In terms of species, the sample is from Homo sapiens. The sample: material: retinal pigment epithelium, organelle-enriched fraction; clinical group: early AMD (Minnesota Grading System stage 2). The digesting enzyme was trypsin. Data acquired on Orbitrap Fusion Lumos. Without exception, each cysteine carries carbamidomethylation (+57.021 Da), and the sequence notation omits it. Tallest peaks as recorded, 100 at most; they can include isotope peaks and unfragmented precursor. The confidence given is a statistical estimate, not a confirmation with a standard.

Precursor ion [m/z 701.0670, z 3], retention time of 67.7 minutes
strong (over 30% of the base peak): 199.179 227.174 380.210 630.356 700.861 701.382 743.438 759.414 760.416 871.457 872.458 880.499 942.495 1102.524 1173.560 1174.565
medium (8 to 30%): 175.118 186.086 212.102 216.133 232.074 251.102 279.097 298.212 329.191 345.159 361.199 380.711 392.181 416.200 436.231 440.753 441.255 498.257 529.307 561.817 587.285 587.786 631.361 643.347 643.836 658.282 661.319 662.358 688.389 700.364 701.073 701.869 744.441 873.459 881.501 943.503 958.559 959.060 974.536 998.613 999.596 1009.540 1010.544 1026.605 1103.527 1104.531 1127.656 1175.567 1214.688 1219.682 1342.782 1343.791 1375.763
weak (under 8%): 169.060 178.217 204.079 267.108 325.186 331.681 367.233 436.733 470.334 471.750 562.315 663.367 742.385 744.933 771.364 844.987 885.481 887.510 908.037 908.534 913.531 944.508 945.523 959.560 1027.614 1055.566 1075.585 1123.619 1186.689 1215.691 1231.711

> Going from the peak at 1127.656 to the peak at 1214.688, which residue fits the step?
The gap equals 87.032 and corresponds to serine (S), which has a residue mass of 87.032.

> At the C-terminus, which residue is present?
Arginine, written R.

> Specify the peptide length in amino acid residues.
Peptide length = 18 residues.

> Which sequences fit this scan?
1. GQTLLRPFITSKPPVQYR (0.99)

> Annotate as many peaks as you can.
b2-NH3 169.060, y1 175.118, b2 186.086, PVQ internal 325.186, y5++ 331.681, y6++ 380.210, y6++ iso1 380.711, y5 662.358, y5 iso1 663.367, y6-NH3 742.385, y6 759.414, y6 iso1 760.416, y7 887.510, y15++ 908.037, y15++ iso1 908.534, b8 913.531, y16++ 958.559, y16++ iso1 959.060, y16++ iso2 959.560, y8 974.536, a9 998.613, b9 1026.605, b9 iso1 1027.614, y9 1075.585, b10 1127.656, a11 1186.689, b11 1214.688, b11 iso1 1215.691, b12 1342.782, b12 iso1 1343.791
Another precursor seems to contribute: ILACAPLYHWR (2+, m/z 700.37): b2 227.174, b3 298.212, y2 361.199, y3 498.257, y4 661.319, y6 871.457, y7 942.495, y8 1102.524, y9 1173.560